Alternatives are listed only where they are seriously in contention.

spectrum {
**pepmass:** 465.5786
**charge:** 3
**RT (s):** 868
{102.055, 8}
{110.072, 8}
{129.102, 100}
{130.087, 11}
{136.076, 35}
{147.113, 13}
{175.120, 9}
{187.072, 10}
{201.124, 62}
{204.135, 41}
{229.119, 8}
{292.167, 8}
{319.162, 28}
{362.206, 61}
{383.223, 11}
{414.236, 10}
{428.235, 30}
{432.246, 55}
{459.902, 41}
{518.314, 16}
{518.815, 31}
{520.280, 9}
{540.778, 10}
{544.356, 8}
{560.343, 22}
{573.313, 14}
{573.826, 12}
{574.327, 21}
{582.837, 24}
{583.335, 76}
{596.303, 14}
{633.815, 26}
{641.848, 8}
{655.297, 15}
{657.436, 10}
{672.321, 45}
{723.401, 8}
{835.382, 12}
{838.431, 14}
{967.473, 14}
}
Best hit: KGELEDYKLN[Deamidated]GK (99%)
Mods: deamidation on N10; Precursor mass error: +3.6 ppm; Matched intensity: 71%; From protein: Transcriptional regulator (MMP1213, Q6LXY1); Location: 40-51; Taxon: Methanococcus maripaludis
Explained peaks:
* 102.055 = Imm-E
* 129.102 = y1-H2O
* 130.087 = y1-NH3
* 136.076 = Imm-Y
* 147.113 = y1
* 187.072 = GE internal
* 201.124 = LN[Deamidated]-CO internal
* 204.135 = y2
* 229.119 = LN[Deamidated] internal
* 292.167 = YK internal
* 319.162 = y3
* 362.206 = y6(2+)
* 414.236 = y4-H2O
* 432.246 = y4
* 459.902 = precursor-NH3(3+)
* 520.280 = DYKL internal
* 540.778 = y9(2+)
* 560.343 = y5
* 596.303 = b10(2+)
* 633.815 = y11(2+)
* 655.297 = b6-NH3
* 672.321 = b6
* 723.401 = y6
* 835.382 = b7
* 838.431 = y7
* 967.473 = y8

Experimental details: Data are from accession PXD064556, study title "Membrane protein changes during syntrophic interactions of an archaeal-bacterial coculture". Species listed for the study: Nitratidesulfovibrio vulgaris str. Hildenborough and Methanococcus maripaludis S2. The sample: treatment: monoculture; material: whole cells; medium: CCMA medium, anaerobic, 37 °C; time: stationary phase. Digestion: trypsin. Instrument: Orbitrap Exploris 480, HCD.